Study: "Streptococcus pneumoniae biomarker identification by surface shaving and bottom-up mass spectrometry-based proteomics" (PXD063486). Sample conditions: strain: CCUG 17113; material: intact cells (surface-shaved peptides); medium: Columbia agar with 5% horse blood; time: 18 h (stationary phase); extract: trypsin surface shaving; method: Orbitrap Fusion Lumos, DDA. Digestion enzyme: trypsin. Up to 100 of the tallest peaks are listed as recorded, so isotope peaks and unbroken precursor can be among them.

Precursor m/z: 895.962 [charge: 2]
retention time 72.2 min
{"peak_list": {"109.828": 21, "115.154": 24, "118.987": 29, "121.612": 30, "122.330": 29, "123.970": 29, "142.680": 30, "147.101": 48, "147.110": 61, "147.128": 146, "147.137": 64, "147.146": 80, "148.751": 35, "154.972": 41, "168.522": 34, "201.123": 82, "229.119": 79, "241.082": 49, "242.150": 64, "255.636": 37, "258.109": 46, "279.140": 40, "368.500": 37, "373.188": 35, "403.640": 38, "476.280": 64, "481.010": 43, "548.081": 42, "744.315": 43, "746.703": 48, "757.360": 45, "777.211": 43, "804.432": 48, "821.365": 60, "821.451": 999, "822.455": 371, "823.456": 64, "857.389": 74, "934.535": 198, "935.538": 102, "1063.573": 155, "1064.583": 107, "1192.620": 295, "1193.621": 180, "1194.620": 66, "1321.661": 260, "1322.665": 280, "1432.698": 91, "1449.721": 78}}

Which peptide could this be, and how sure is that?
LDIQEEEIPFTTVTR
Match probability: 99%
Other possibilities: nothing close

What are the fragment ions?
476.280	y4
821.451	y7
934.535	y8
1063.573	y9
1192.620	y10
1321.661	y11
1449.721	y12
229.119	b2
857.389	b7
804.432	y7-NH3
1432.698	y12-NH3
201.123	a2
242.150	internal IQ
258.109	internal QE
822.455	y7 isotope
823.456	y7 2nd isotope
935.538	y8 isotope
1064.583	y9 isotope
1193.621	y10 isotope
1194.620	y10 2nd isotope
1322.665	y11 isotope

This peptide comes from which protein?
Beta-N-acetylhexosaminidase (A5N45_06710, A0AA44MU18), residues 1157 to 1171 (not unique: other genes encoding it, 5).

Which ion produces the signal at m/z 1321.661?
What appears at m/z 1321.661 is y11, namely the last 11 residues (EEEIPFTTVTR), charge 1+.

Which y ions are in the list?
y4, y7, y8, y9, y10, y11 and y12.

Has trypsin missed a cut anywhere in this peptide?
Count: 0.